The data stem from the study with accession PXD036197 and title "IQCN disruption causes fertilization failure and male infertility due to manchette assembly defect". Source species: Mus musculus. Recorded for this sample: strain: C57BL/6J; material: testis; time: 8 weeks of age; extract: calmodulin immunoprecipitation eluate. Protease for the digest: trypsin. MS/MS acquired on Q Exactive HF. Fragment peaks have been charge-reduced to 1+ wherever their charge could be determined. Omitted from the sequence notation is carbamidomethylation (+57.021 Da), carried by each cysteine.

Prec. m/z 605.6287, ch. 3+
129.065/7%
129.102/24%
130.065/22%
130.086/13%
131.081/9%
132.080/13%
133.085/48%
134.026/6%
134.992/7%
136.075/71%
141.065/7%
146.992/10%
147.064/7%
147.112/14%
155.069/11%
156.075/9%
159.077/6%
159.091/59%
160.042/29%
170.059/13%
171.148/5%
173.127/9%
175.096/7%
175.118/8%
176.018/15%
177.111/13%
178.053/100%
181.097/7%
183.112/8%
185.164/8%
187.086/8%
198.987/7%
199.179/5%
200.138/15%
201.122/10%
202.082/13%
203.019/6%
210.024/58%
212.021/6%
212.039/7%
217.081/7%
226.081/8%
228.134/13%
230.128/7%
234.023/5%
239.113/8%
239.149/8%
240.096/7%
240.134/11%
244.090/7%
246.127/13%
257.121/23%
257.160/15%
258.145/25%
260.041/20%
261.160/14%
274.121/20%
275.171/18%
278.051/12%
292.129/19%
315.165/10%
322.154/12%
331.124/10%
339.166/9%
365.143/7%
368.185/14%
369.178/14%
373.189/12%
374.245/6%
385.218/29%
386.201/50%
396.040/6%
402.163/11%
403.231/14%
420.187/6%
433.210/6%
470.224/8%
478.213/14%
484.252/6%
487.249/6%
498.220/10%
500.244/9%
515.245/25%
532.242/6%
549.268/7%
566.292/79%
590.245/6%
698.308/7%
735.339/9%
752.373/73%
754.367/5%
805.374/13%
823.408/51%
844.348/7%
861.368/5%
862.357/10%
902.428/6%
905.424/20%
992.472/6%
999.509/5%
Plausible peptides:
* ASENIYSNLAWYQQK - almost certain, 99%
Elemental formula: C82H119N21O26; Error: +0.4 ppm; Matched intensity: 43%; Observed mass: 1813.864 Da
Identified fragments: y_1-H2O at 129.102, y_1-NH3 at 130.086, a_2 at 131.081, immonium Y at 136.075, b_2-H2O at 141.065, y_1 at 147.112, b_2 at 159.077, immonium W at 159.091, y_2-H2O at 257.160, y_2-NH3 at 258.145, y_2 at 275.171, int. SNL at 315.165, int. SEN at 331.124, int. YSN at 365.143, y_3-H2O at 385.218, y_3-NH3 at 386.201, b_4 at 402.163, y_3 at 403.231, int. YQQ at 420.187, a_5 at 487.249, b_5-NH3 at 498.220, b_5 at 515.245, y_4-NH3 at 549.268, y_4 at 566.292, y_5-NH3 at 735.339, y_5 at 752.373, y_6 at 823.408, b_8-H2O at 861.368, b_8-NH3 at 862.357, b_9 at 992.472